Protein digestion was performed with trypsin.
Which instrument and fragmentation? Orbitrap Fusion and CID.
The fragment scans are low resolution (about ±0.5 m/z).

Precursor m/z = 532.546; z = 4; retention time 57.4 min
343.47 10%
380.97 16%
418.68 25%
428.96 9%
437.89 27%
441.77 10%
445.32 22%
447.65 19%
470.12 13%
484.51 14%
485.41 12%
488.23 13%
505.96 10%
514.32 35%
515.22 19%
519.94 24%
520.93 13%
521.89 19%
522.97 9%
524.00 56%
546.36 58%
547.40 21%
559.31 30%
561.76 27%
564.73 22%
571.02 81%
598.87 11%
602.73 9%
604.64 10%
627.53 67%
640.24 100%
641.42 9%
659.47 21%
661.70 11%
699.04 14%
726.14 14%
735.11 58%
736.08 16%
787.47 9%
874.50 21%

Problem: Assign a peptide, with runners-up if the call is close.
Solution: HRYEVNNNLLSQLTGAGLK
Probability: 99%
Other candidates: none

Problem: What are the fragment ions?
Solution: {"571.02": "b9++", "627.53": "b10++", "735.11": "b12++", "546.36": "y6", "514.32": "b8++", "437.89": "y9++", "445.32": "y5", "874.50": "y9", "547.40": "y6 13C", "659.47": "y7", "787.47": "y8"}

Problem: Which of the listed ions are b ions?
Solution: b8, b9, b10 and b12.

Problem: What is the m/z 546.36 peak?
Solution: The signal at m/z 546.36 corresponds to y6, namely the last 6 residues (TGAGLK), charge 1+.

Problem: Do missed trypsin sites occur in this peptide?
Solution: 1; cleavage was missed after R2.